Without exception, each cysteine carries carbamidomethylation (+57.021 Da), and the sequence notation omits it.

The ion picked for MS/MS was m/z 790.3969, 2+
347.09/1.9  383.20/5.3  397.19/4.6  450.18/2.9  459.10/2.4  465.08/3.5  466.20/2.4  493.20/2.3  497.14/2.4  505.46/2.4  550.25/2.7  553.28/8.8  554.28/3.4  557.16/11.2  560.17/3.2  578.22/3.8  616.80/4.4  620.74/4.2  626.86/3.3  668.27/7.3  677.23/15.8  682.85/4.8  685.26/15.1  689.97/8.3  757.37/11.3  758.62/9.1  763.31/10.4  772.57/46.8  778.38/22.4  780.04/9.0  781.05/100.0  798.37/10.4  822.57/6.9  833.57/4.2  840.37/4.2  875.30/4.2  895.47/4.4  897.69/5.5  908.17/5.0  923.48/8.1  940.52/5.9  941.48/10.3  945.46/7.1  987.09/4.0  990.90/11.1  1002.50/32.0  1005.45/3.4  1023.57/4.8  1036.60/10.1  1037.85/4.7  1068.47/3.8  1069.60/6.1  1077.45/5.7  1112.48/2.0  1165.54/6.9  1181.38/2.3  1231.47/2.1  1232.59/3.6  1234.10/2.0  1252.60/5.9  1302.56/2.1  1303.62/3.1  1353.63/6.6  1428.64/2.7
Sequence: LLTSYGFIQCSER[Label:13C(6)]
How sure: high, 99%
Modified residues: a heavy SILAC label on R13
Molecular formula: C63[13C]6H108N18O22S
Theoretical neutral mass: 1578.7808 Da
Precursor error: -1.0 ppm
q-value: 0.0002
Protein: Cold shock domain-containing protein E1 (CSDE1, O75534)
Measured neutral mass: 1578.779 Da
Residues whose order the peaks leave open: S4-Y5, C10-R13
Assignments:
- a5, 550.25
- y4, 557.16
- b5, 578.22
- y10++, 626.86
- y11++, 677.23
- y5, 685.26
- precursor-H2O++, 781.05
- y6, 798.37
- b8, 895.47
- y7, 945.46
- y8, 1002.50
- b9-H2O, 1005.45
- b9, 1023.57
- y11, 1353.63

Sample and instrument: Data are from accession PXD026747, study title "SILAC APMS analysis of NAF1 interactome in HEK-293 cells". Derived from Homo sapiens. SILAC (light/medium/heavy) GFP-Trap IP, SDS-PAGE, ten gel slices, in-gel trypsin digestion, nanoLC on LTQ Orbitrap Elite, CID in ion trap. Proteins were digested with trypsin. These spectra were measured on LTQ Orbitrap Elite. The fragment scans are low resolution (about ±0.5 m/z).